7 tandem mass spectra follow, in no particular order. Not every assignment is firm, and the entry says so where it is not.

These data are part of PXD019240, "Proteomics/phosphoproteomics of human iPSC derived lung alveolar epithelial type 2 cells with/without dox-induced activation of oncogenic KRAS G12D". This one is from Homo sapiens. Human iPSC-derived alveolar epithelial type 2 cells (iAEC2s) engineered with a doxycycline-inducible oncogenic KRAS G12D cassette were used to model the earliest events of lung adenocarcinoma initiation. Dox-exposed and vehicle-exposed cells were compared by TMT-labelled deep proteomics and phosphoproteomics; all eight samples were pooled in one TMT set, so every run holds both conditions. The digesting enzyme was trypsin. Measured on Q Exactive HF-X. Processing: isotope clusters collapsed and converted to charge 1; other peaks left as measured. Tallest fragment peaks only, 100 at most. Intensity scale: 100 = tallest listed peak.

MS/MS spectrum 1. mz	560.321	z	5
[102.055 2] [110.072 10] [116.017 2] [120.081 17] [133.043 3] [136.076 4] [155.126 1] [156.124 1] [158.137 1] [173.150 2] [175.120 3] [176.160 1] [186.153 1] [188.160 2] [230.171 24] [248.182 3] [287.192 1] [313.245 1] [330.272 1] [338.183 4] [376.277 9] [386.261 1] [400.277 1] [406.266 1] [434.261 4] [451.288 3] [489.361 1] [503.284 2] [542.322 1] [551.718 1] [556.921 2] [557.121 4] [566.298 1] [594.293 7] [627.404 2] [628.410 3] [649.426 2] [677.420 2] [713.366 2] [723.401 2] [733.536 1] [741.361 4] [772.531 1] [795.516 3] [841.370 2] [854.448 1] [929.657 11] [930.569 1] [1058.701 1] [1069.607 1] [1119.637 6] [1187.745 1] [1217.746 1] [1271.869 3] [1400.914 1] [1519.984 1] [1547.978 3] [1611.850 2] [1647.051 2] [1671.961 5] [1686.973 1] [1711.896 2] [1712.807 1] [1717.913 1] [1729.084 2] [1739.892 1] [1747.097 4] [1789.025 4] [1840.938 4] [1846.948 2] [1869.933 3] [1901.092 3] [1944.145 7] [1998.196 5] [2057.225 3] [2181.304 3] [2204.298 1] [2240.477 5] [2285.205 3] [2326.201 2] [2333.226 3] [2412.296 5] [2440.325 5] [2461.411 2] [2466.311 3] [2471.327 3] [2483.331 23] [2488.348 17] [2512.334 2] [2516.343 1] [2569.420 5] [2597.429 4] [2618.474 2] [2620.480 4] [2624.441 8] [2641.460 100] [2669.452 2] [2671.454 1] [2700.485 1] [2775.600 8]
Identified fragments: 376.277 (y1); 733.536 (y2); 929.657 (y4); 1058.701 (y5); 1187.745 (y6); 1944.145 (y10); 2057.225 (y11); 2204.298 (y12); 287.192 (b1); 434.261 (b2); 594.293 (b3); 741.361 (b4); 854.448 (b5); 1739.892 (b10); 406.266 (a2); 566.298 (a3); 713.366 (a4); 1711.896 (a10); 556.921 (parent-NH3^5); 102.055 (imm(E)); 120.081 (imm(F)); 133.043 (imm(C(cam))); 230.171 (intact tag); 557.121 (parent-NH3^5 isotope)
Likeliest peptide: [+229.1629]-GFC[+57.0215]FITFK[+229.1629]EEEPVK[+229.1629]K[+229.1629] + a sodium ion in place of a proton (+21.982 Da) (site open)
ID confidence: moderate

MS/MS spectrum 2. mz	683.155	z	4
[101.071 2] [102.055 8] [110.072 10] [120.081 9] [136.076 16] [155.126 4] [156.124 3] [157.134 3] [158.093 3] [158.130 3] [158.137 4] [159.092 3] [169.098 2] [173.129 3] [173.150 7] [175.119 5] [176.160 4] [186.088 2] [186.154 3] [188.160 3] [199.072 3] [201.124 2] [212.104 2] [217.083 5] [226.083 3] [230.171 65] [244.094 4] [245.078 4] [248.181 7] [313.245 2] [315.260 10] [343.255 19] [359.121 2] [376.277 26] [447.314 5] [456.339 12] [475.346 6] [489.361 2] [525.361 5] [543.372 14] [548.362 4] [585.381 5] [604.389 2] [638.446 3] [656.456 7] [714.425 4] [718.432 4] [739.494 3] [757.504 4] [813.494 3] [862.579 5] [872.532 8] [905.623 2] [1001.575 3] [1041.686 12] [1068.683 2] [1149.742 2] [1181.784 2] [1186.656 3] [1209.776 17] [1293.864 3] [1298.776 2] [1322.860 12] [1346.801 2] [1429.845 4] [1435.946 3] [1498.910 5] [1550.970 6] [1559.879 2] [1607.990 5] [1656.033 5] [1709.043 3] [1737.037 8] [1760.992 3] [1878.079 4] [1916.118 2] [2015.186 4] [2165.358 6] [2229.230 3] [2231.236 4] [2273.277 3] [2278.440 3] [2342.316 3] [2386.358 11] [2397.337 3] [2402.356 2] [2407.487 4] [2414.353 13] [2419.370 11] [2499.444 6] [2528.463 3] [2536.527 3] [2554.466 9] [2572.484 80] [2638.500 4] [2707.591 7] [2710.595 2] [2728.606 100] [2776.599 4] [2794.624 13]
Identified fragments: 376.277 (y1); 447.314 (y2); 548.362 (y3); 905.623 (y4); 1068.683 (y5); 1298.776 (y7); 1656.033 (y8); 1916.118 (y10); 2015.186 (y11); 2273.277 (y13); 2386.358 (y14); 343.255 (b1); 456.339 (b2); 585.381 (b3); 714.425 (b4); 813.494 (b5); 1559.879 (b9); 315.260 (a1); 2728.606 (parent); 102.055 (imm(E)); 136.076 (imm(Y)); 230.171 (intact tag)
Likeliest peptide: [+229.1629]-ILEEVMEK[+229.1629]ETYK[+229.1629]TAK[+229.1629] selected as M+1
ID confidence: very strong
Mods: a TMT 6/10/11-plex tag on the N-terminus, a TMT 6/10/11-plex tag on K8, a TMT 6/10/11-plex tag on K12 and a TMT 6/10/11-plex tag on K15 | Protein: Endoplasmic reticulum junction formation protein lunapark (LNPK, Q9C0E8)

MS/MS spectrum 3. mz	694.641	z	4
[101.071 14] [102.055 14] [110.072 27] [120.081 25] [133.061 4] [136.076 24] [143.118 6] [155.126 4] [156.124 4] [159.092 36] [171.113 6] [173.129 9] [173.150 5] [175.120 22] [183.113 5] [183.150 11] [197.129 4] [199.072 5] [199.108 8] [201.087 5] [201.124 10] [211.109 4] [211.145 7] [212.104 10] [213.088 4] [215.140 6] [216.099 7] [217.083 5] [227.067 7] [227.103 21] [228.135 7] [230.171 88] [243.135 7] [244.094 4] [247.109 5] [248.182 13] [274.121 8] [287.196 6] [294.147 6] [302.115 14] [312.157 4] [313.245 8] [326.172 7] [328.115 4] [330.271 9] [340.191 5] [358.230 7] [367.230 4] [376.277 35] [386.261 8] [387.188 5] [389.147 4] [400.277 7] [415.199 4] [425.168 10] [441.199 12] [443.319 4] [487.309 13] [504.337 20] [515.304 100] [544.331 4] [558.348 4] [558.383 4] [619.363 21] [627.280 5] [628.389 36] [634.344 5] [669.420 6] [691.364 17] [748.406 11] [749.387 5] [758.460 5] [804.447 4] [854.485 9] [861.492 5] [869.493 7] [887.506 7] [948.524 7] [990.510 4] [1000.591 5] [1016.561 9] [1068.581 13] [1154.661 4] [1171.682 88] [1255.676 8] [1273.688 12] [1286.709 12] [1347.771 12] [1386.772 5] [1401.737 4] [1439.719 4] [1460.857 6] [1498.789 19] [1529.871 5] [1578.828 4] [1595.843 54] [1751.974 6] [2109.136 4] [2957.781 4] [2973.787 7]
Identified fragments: 376.277 (y1); 504.337 (y2); 619.363 (y3); 748.406 (y4); 861.492 (y5); 948.524 (y6); 217.083 (b2); 758.460 (b5); 887.506 (b6); 1000.591 (b7); 1273.688 (b10); 1386.772 (b11); 487.309 (y2-NH3); 199.072 (b2-H2O); 312.157 (b3-H2O); 669.420 (b4-H2O); 869.493 (b6-H2O); 1255.676 (b10-H2O); 102.055 (a1); 101.071 (imm(Q)); 230.171 (intact tag)
Likeliest peptide: ESLK[+229.1629]AELGTDLLSQLSLEDQK[+229.1629]
ID confidence: very strong
Mods: a TMT 6/10/11-plex tag on K4 and a TMT 6/10/11-plex tag on K21 | Protein: Structural maintenance of chromosomes protein 3 (SMC3, Q9UQE7)

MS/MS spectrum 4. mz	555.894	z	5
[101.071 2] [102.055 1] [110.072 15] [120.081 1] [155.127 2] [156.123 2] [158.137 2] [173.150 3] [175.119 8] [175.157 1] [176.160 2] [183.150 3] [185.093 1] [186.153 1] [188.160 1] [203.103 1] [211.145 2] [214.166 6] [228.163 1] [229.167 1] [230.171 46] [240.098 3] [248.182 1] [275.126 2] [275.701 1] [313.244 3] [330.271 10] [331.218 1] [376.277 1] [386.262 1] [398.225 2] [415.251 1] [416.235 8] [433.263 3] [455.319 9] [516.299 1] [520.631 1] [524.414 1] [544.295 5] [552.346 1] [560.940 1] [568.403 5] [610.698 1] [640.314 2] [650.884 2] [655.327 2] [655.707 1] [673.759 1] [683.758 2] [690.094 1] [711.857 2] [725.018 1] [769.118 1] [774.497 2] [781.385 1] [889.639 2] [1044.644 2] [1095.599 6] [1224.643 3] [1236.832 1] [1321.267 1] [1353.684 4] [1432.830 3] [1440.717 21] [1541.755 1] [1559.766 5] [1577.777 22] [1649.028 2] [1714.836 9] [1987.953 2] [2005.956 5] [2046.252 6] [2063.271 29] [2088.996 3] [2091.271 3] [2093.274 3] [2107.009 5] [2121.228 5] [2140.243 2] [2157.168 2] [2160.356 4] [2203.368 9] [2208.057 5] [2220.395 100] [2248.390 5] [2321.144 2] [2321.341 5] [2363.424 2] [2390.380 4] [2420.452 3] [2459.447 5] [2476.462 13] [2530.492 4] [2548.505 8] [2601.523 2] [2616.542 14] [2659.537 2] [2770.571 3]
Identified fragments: 175.119 (y1); 1095.599 (y9); 1224.643 (y10); 1353.684 (y11); 1440.717 (y12); 1577.777 (y13); 1714.836 (y14); 640.314 (y16+++); 2005.956 (y17); 2107.009 (y18); 2208.057 (y19); 2321.144 (y20); 455.319 (b2); 228.163 (b2++); 568.403 (b3); 711.857 (y12-H2O++); 1559.766 (y13-H2O); 1987.953 (y17-H2O); 2088.996 (y18-H2O); 275.701 (b3-H2O++); 330.271 (a1); 102.055 (imm(E)); 110.072 (imm(H)); 120.081 (imm(F)); 230.171 (intact tag)
Likeliest peptide: [+229.1629]-KPLTTSGFHHSEEGTSSSGSK[+229.1629]R
ID confidence: moderate
Lower-ranked matches: K[+229.1629]PLTTSGFHHSEEGTSSSGSK[+229.1629]R - very weak
Protein: Centrosomal protein of 170 kDa (CEP170, Q5SW79)

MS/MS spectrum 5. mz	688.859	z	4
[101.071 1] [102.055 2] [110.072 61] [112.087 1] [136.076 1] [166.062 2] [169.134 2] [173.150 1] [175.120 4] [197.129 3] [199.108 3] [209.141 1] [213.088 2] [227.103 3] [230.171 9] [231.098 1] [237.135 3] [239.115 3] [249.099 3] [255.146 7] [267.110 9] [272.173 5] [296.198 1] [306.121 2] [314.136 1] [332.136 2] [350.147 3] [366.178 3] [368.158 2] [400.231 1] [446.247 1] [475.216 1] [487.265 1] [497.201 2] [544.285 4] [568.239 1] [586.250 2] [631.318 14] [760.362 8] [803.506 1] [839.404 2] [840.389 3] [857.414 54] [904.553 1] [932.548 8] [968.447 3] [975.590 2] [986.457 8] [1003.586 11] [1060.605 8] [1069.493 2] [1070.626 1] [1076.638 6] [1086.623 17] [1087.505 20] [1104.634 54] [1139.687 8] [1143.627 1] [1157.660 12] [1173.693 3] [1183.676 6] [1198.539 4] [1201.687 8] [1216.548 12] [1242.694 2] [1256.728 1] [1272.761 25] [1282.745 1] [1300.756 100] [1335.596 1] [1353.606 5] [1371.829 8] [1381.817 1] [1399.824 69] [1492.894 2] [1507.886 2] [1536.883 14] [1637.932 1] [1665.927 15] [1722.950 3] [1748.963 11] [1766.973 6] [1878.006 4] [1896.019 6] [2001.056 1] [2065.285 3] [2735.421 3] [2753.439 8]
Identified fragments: 175.120 (y1); 272.173 (y2); 400.231 (y3); 487.265 (y4); 544.285 (y5); 631.318 (y6); 760.362 (y7); 857.414 (y8); 986.457 (y9); 1087.505 (y10); 1216.548 (y11); 1353.606 (y12); 446.247 (b2); 803.506 (b3); 932.548 (b4); 1003.586 (b5); 1104.634 (b6); 1201.687 (b7); 1300.756 (b8); 1399.824 (b9); 1536.883 (b10); 1665.927 (b11); 1766.973 (b12); 1896.019 (b13); 255.146 (y2-NH3); 839.404 (y8-H2O); 840.389 (y8-NH3); 968.447 (y9-H2O); 1069.493 (y10-H2O); 1198.539 (y11-H2O); 1335.596 (y12-H2O); 1086.623 (b6-H2O); 1183.676 (b7-H2O); 1282.745 (b8-H2O); 1381.817 (b9-H2O); 1748.963 (b12-H2O); 1878.006 (b13-H2O); 904.553 (a4); 975.590 (a5); 1076.638 (a6); 1173.693 (a7); 1272.761 (a8); 1371.829 (a9); 1637.932 (a11); 169.134 (internal PV-CO); 197.129 (internal PV); 199.108 (internal TP); 209.141 (internal VH-CO); 213.088 (internal ET-H2O); 227.103 (internal EP); 231.098 (internal ET); 237.135 (internal VH); 239.115 (internal HE-CO); 249.099 (internal HE-H2O); 267.110 (internal HE); 296.198 (internal PVV); 314.136 (internal PES); 350.147 (internal HET-H2O); 366.178 (internal VHE); 368.158 (internal HET); 497.201 (internal HETE); 586.250 (internal PESGSQ); 101.071 (imm(Q)); 102.055 (imm(E)); 110.072 (imm(H)); 112.087 (imm(R-NH3)); 230.171 (intact tag)
Likeliest peptide: [+229.1629]-SEK[+229.1629]EATPVVHETEPESGSQPR
ID confidence: very strong
Mods: a TMT 6/10/11-plex tag on the N-terminus and a TMT 6/10/11-plex tag on K3 | Protein: Protein PRRC2C (PRRC2C, Q9Y520)

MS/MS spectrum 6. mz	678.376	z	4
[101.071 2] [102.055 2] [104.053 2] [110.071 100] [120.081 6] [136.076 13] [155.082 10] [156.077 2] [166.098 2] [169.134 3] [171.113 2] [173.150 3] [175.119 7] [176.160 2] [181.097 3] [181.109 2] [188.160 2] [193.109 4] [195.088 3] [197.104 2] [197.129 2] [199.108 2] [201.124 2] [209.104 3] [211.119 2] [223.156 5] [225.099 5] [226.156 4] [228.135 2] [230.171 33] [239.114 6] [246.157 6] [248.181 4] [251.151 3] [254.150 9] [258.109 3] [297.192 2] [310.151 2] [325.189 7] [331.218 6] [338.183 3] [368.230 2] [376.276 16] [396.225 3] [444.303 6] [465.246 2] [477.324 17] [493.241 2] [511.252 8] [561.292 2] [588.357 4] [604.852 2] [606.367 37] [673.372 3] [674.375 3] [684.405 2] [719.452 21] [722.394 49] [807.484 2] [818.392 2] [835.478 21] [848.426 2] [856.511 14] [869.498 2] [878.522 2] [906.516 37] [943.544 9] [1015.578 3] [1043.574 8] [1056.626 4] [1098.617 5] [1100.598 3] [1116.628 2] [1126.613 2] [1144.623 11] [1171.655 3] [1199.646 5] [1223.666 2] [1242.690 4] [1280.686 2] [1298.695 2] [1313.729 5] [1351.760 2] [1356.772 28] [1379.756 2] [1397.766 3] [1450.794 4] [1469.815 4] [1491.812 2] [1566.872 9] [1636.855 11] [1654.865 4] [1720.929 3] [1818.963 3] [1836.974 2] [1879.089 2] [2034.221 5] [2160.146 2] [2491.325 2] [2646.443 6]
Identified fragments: 376.276 (y1); 477.324 (y2); 606.367 (y3); 719.452 (y4); 856.511 (y5); 943.544 (y6); 1056.626 (y7); 1171.655 (y8); 1242.690 (y9); 1313.729 (y10); 1469.815 (y12); 1566.872 (y13); 331.218 (b1); 444.303 (b2); 722.394 (b4); 835.478 (b5); 906.516 (b6); 1043.574 (b7); 1144.623 (b8); 1298.695 (b10); 1397.766 (b11); 1654.865 (b14); 588.357 (y3-H2O); 1126.613 (b8-H2O); 1223.666 (b9-H2O); 1280.686 (b10-H2O); 1379.756 (b11-H2O); 1450.794 (b12-H2O); 1636.855 (b14-H2O); 1836.974 (b16-H2O); 807.484 (a5); 878.522 (a6); 1015.578 (a7); 1116.628 (a8); 155.082 (internal PG); 171.113 (internal VA); 181.097 (internal TP-H2O); 181.109 (internal AH-CO); 197.104 (internal SH-CO); 199.108 (internal TP); 201.124 (internal LS); 209.104 (internal AH); 211.119 (internal HT-CO); 223.156 (internal HI-CO); 225.099 (internal SH); 228.135 (internal GVA); 239.114 (internal HT); 251.151 (internal HI); 254.150 (internal PGV); 258.109 (internal AAD); 310.151 (internal AHT); 325.189 (internal PGVA); 338.183 (internal LSH); 396.225 (internal PGVAA); 511.252 (internal PGVAAD); 102.055 (imm(E)); 110.071 (imm(H)); 136.076 (imm(Y)); 230.171 (intact tag)
Likeliest peptide: [+229.1629]-TLYDIAHTPGVAADLSHIETK[+229.1629]
ID confidence: very strong
Mods: a TMT 6/10/11-plex tag on the N-terminus and a TMT 6/10/11-plex tag on K21 | Protein: Malate dehydrogenase, mitochondrial (MDH2, P40926)

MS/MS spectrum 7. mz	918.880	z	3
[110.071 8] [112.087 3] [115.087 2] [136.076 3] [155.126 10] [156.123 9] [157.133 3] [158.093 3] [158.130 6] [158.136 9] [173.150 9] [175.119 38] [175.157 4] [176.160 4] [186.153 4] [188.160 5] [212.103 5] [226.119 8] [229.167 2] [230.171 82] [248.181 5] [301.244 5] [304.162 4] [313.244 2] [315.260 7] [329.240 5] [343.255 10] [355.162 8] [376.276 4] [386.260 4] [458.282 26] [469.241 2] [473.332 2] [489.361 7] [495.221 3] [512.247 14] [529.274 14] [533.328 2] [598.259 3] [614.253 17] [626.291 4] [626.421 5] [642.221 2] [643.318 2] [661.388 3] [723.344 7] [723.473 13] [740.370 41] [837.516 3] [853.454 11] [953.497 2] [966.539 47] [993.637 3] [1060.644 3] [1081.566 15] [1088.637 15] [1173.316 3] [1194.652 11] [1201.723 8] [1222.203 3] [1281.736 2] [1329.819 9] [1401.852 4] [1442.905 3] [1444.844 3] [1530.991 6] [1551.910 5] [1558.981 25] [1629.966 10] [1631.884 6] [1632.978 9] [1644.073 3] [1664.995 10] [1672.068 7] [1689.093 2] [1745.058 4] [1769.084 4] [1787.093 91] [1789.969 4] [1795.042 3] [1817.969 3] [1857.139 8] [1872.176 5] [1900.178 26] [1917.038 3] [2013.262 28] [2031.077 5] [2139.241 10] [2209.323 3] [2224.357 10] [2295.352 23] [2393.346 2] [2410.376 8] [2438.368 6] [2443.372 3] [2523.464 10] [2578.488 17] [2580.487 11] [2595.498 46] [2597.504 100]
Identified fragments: 175.119 (y1); 304.162 (y2); 529.274 (y4); 643.318 (y5); 740.370 (y6); 853.454 (y7); 966.539 (y8); 1081.566 (y9); 1194.652 (y10); 1551.910 (y11); 1664.995 (y12); 2295.352 (y16); 2410.376 (y17); 343.255 (b1); 458.282 (b2); 1088.637 (b6); 1201.723 (b7); 1558.981 (b8); 1672.068 (b9); 1787.093 (b10); 1900.178 (b11); 2013.262 (b12); 2224.357 (b14); 158.093 (y1-NH3); 512.247 (y4-NH3); 626.291 (y5-NH3); 723.344 (y6-NH3); 2393.346 (y17-NH3); 1769.084 (b10-H2O); 315.260 (a1); 1060.644 (a6); 1530.991 (a8); 1644.073 (a9); 1872.176 (a11); 212.103 (internal PN); 226.119 (internal PQ); 355.162 (internal PQE); 112.087 (imm(R-NH3)); 230.171 (intact tag)
Likeliest peptide: [+229.1629]-LDSGK[+229.1629]ELK[+229.1629]IDIIPNPQER selected as M+2
ID confidence: very strong
Mods: a TMT 6/10/11-plex tag on the N-terminus, a TMT 6/10/11-plex tag on K5 and a TMT 6/10/11-plex tag on K8